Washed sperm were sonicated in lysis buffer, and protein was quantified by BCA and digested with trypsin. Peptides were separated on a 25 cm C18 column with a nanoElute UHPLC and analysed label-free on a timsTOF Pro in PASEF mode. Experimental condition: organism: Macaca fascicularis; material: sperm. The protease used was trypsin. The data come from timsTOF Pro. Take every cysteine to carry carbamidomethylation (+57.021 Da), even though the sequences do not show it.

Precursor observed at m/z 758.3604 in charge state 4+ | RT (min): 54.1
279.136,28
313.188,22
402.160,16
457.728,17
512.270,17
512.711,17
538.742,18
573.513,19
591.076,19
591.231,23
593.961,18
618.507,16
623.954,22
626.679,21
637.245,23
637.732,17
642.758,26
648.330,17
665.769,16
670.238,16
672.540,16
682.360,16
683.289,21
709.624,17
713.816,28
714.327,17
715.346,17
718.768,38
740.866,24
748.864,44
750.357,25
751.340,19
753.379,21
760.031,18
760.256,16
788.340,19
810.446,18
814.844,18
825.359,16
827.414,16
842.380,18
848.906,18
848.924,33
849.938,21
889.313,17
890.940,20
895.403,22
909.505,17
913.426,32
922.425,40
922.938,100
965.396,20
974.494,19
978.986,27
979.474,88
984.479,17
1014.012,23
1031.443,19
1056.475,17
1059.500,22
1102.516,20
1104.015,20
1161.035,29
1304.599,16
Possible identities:
1) IQAIDATNSCIM[+15.9949]SIGFDHMVGLQHVEK - probable, 90%
Mods: oxidation on M12
Theoretical neutral mass: 3029.4409 Da
Precursor error: -9.4 ppm
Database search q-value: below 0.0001
Residues the ladder does not order: I1-A3, I4-N8, S9-C10, I11-M12, S13-I14, G15-M19, G21-K27
Explained peaks:
* 810.446 = y7
* 909.505 = y8
* 748.864 = y13++
* 848.924 = y15++
* 978.986 = y17++
* 1102.516 = y19++
* 313.188 = b3
* 827.414 = b8
* 512.270 = y9-NH3++
* 913.426 = y16-H2O++
* 1056.475 = b10-H2O